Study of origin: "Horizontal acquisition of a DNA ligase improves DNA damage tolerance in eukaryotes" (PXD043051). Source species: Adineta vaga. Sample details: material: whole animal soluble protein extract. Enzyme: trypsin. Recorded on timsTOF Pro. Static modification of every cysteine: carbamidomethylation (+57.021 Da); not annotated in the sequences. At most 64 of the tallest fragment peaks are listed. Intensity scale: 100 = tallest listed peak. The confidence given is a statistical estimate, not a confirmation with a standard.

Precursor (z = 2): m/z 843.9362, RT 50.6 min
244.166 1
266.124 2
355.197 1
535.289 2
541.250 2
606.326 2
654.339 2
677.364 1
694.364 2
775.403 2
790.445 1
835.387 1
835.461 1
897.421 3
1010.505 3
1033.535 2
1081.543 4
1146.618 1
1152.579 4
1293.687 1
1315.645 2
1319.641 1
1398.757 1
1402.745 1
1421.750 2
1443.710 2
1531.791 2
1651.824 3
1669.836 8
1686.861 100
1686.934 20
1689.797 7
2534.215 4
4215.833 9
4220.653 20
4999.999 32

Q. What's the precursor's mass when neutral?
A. 1685.858 Da [(m/z − 1.00728) × 2].

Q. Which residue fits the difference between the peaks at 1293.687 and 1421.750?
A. The gap amounts to 128.063; the matching residue is glutamine (Q) at residue mass 128.059.

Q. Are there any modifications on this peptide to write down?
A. No, none to report.

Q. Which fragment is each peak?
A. 244.166 [y2 +PK], 535.289 [y4 +YQ], 606.326 [y5 +A], 677.364 [y6 +A], 790.445 [y7 +L], 1033.535 [y9 +NE], 1146.618 [y10 +L], 1293.687 [y11 +F], 1421.750 [y12 +Q], 775.403 [y13²⁺ +Q], 266.124 [b2 +HQ], 541.250 [b4 +QF], 654.339 [b5 +L], 897.421 [b7 +NE], 1010.505 [b8 +L], 1081.543 [b9 +A], 1152.579 [b10 +A], 1315.645 [b11 +Y], 1443.710 [b12 +Q], 355.197 [y3-NH3], 1531.791 [y13-H2O], 1686.861 [prec]

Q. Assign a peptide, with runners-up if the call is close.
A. HQQFLNELAAYQPK (99%)